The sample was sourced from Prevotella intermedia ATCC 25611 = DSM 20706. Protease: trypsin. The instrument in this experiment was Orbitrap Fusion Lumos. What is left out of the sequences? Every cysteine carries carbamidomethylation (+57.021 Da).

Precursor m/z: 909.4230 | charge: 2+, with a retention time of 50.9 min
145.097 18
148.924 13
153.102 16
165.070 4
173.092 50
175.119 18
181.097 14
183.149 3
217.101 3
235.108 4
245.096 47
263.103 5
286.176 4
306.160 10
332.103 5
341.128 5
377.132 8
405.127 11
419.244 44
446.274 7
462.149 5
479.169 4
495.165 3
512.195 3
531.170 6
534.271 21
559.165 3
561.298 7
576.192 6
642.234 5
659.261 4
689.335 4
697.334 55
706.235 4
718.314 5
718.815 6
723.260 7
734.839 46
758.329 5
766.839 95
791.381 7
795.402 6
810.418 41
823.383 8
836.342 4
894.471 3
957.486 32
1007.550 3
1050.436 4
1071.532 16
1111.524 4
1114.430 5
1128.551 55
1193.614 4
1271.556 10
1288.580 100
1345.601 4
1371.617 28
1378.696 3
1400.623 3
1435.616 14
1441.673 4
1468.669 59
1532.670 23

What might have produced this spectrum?
1. TALPM(ox)CGNFIYDLMR	very strong, 99%

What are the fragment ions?
ion	m/z
y10	1288.580
y12^2	766.839
y12-CH4SO	1468.669
y9	1128.551
y5	697.334
b2	173.092
int PM(ox)	245.096
y12-CH4SO^2	734.839
y3	419.244
y6	810.418
y7	957.486
y11-CH4SO	1371.617
y12	1532.670
y4	534.271
a2	145.097
y1	175.119
y8	1071.532
y11	1435.616
int PM(ox)C	405.127
y2	306.160
y10-NH3	1271.556
y13^2	823.383
y13-CH4SO^2	791.381
int PM(ox)CGNF	723.260
int PM(ox)CGN	576.192
y11^2 isotope	718.815
y12-NH3^2	758.329
int CGN	332.103
int PM(ox)CG	462.149
y11^2	718.314
b3	286.176
y9-NH3	1111.524
int CGNF	479.169
int PM(ox)-CO	217.101

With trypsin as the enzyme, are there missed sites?
The peptide contains none.

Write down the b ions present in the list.
b2 and b3.

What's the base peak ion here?
m/z 1288.580 is assigned as y10, that is, the last 10 residues (CGNFIYDLMR), charge 1+.

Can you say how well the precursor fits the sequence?
Calculated m/z 909.4228 implies an error of +0.2 ppm.